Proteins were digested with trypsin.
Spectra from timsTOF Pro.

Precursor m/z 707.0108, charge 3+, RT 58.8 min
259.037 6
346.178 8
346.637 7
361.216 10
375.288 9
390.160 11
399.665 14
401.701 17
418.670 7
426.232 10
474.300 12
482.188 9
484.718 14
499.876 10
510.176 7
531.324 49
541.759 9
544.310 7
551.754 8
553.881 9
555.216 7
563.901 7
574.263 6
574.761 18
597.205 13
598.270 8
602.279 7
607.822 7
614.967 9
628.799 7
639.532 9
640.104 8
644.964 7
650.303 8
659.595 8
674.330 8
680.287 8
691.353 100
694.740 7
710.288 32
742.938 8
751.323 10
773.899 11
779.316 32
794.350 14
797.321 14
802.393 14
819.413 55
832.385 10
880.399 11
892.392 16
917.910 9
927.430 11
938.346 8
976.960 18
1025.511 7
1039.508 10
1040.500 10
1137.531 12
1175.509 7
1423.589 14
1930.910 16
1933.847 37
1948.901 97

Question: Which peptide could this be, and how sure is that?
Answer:
- GLPC(cam)DHSLSLGYQC(cam)GLVSR	strong

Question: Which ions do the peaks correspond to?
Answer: y3 = 361.216, y4 = 474.300, y5 = 531.324, y6 = 691.353, y6²⁺ = 346.178, y7 = 819.413, y9 = 1039.508, y17 = 1948.901, y17³⁺ = 650.303, b6 = 680.287, b8 = 880.399, b11 = 1137.531, y6-NH3 = 674.330, y7-NH3 = 802.393, y7-NH3²⁺ = 401.701, y16-NH3²⁺ = 917.910, y17-H2O = 1930.910, internal PC(cam)DH = 510.176, internal PC(cam)DHS = 597.205, internal PC(cam)DHSL = 710.288